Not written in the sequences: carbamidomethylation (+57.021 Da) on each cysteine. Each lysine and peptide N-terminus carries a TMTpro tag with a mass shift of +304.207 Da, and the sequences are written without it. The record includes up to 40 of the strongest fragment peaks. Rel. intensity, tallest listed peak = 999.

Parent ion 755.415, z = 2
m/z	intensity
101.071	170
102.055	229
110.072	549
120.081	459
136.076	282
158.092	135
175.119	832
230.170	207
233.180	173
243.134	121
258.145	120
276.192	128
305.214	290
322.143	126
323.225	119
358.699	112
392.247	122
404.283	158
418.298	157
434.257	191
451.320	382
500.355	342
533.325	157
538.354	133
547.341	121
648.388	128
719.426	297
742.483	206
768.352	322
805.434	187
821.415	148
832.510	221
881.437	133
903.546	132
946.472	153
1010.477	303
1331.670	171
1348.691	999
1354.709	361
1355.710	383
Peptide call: SSCELEVLLR
How sure: 99%
Alternatives: none in contention
Modified residues: only the fixed ones; Calculated monoisotopic mass: 1508.8193 Da; Explained intensity: 29%; Cleavages seen: 5 of 9; Protein match: TRIO and F-actin-binding protein (TRIOBP, Q9H2D6); Position in protein: 2278-2287; Species: Homo sapiens
Peak identities: 175.119 y1, 500.355 y4, 742.483 y6, 392.247 b1, 768.352 b4, 881.437 b5, 1010.477 b6, 158.092 y1-NH3, 102.055 imm. E, 305.214 whole tag

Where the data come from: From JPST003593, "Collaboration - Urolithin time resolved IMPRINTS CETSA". Sample: Homo sapiens. Time-resolved IMPRINTS-CETSA was used to profile changes in protein thermal stability and abundance in HEK293 cells treated with urolithin. Cells from three biological replicates treated with DMSO or urolithin for 30 min, 2 h, 6 h and 12 h were heated and multiplexed with TMT16 labels, and each multiplex was fractionated before LC-MS. Sample details: strain: HEK293; material: cells; fraction: 8. Enzyme used for proteolysis: trypsin. The spectra come from Q Exactive, and fragmentation was by HCD.